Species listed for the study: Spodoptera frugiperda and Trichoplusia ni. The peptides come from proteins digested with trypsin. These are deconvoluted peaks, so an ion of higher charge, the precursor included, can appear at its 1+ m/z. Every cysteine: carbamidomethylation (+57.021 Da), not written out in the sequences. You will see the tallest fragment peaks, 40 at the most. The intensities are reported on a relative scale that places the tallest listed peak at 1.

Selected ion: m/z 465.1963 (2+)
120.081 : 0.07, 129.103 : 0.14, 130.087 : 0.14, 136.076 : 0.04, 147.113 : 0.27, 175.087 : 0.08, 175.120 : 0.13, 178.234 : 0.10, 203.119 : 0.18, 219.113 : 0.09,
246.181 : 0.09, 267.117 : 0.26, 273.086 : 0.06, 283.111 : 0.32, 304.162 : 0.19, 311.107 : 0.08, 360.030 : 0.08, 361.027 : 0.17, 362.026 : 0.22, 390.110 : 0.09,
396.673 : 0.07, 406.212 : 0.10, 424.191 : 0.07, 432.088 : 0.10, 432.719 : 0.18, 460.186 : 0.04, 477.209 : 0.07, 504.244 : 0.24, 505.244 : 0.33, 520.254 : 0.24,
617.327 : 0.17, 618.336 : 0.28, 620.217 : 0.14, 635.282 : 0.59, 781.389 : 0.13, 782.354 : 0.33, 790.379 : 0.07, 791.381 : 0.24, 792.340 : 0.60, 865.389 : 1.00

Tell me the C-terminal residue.
Lysine, i.e. K.

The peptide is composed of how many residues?
The peptide has 7 residues.

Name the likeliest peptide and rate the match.
M[Oxidation]FDNCVK, probability 0.99

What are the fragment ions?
{"imm F": 120.081, "y1-H2O": 129.103, "y1-NH3": 130.087, "y1": 147.113, "y2": 246.181, "a2": 267.117, "internal DNC": 390.110, "y3": 406.212, "b4-CH4SO": 460.186, "y4": 520.254, "b5-CH4SO": 620.217, "y5": 635.282, "y6": 782.354}

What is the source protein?
46 kDa FK506-binding nuclear protein (FKBP46, Q26486, Spodoptera frugiperda), residues 341 to 347 (not unique: other genes encoding it, 4).

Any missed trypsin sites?
Missed cleavages: none.